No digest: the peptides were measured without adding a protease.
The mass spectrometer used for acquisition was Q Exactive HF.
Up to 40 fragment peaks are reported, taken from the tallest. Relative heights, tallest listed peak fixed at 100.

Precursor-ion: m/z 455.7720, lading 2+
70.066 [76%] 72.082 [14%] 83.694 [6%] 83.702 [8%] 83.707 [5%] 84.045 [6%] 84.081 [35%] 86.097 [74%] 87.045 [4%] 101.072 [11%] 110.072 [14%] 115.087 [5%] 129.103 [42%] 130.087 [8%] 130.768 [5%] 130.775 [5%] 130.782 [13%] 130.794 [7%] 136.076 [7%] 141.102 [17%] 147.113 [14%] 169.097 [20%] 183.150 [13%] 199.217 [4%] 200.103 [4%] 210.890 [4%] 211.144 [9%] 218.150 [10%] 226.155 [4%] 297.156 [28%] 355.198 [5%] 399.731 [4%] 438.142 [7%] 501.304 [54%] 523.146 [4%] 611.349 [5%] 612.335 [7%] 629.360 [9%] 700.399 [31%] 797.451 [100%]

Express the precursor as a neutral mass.
909.529 Da = 2 × (m/z − 1.00728).

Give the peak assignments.
797.45 → y8+
70.07 → P immonium
86.10 → L/I immonium
501.30 → y5+
129.10 → y1-H2O+
84.08 → K-NH3 immonium
700.40 → y7+
297.16 → internal PAQ
169.10 → internal PA
141.10 → internal PA-CO
72.08 → V immonium
147.11 → y1+
183.15 → a2+
101.07 → Q immonium
218.15 → y2+
211.14 → b2+
629.36 → y6+
130.09 → y1-NH3+
612.34 → y6-NH3+
84.05 → Q-NH3 immonium
355.20 → internal PSVA
611.35 → y6-H2O+
200.10 → internal AQ

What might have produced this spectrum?
IPAQPSVAK - 99%

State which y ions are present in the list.
y1, y2, y5, y6, y7 and y8.

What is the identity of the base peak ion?
m/z 797.451, ion y8+, the last 8 residues (PAQPSVAK), charge 1+.

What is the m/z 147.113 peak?
m/z 147.113 is identified as y1+, representing the last residue (K), charge 1+.